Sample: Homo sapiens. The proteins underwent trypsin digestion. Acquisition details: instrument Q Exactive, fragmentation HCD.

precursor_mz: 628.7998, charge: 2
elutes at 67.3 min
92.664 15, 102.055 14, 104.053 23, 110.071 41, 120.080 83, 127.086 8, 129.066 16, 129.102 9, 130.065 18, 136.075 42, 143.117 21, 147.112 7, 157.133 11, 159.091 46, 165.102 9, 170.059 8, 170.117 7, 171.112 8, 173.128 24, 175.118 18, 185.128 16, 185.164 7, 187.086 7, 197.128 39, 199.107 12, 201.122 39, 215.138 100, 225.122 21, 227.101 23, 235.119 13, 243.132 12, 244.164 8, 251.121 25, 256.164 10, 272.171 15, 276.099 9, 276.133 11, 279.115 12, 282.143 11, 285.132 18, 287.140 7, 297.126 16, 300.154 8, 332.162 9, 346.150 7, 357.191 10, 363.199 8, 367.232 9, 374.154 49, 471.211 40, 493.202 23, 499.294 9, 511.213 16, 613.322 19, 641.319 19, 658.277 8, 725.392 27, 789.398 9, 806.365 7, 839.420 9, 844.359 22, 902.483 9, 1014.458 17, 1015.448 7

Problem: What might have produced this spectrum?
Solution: EIGLWFHPEE [0.99]

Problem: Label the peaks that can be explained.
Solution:
- y3, 374.154
- y4, 511.213
- y5, 658.277
- y6, 844.359
- y8, 1014.458
- b2, 243.132
- b3, 300.154
- y4-H2O, 493.202
- b2-H2O, 225.122
- b3-H2O, 282.143
- a1, 102.055
- a2, 215.138
- int. GLW, 357.191
- int. WFH, 471.211
- imm. H, 110.071
- imm. F, 120.080
- imm. W, 159.091